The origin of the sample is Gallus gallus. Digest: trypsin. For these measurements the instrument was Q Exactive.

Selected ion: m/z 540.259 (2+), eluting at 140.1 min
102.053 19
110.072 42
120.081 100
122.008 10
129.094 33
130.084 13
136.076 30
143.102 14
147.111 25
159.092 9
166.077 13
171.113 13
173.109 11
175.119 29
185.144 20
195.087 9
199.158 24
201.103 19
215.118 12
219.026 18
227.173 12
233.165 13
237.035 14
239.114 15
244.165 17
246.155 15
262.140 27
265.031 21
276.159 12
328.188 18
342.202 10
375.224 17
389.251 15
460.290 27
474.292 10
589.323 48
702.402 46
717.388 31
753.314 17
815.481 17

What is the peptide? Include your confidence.
C[+45.9877]DILDVLDK
Confidence: 0.99

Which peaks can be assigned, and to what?
y5 = 589.323; y6 = 702.402; y2 = 262.140; y1 = 147.111; b2 = 265.031; int LDV = 328.188; y7 = 815.481; y3 = 375.224; a2 = 237.035; y1-NH3 = 130.084; y4 = 474.292; a1 = 122.008; int DIL = 342.202

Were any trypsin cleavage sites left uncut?
Count: 0.

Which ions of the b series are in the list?
b2.